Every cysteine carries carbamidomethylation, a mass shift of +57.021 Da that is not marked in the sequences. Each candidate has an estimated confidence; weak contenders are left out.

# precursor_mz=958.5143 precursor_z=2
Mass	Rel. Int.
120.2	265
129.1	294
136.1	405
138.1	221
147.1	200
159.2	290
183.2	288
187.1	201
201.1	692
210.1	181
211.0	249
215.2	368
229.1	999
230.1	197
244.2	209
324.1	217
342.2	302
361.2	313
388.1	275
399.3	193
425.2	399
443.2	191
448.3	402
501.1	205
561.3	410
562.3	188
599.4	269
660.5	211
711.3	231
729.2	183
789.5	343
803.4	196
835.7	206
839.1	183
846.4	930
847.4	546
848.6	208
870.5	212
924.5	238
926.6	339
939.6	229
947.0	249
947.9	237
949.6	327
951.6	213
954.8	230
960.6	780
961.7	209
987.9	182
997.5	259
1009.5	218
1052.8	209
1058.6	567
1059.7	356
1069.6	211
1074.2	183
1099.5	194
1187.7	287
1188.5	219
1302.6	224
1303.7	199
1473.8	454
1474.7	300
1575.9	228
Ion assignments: 129.1 y1-H2O, 147.1 y1, 201.1 a2, 211.0 b2-H2O, 229.1 b2, 324.1 b3-H2O, 342.2 b3, 361.2 y3, 425.2 b4-H2O, 443.2 b4, 448.3 y4, 561.3 y5, 562.3 y5 isotope, 660.5 y6, 711.3 b7-H2O, 729.2 b7, 789.5 y7, 846.4 y8, 847.4 y8 isotope, 949.6 parent-H2O 2+, 1058.6 y10, 1059.7 y10 isotope, 1099.5 a11, 1187.7 y11, 1302.6 y12, 1303.7 y12 isotope, 1473.8 y14, 1474.7 y14 isotope
Peptide: EVLTGNDEVIGQ(deam)VLSTLK
Chance of being right: 98%
Mods: deamidation on Q12
Elemental formula: C83H142N20O31
Mass error: -0.5 ppm
Share of listed intensity explained: 53%
Bond coverage: 13 of 17
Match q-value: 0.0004
Species: Homo sapiens
Residues the ladder does not order: E1-V2, G5-N6, V9-I10, T16-L17

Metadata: The sample was sourced from Homo sapiens. Digestion: trypsin. Fragmentation by HCD; spectra measured on Orbitrap Fusion Lumos. MS2 resolution: low (0.5 m/z tolerance).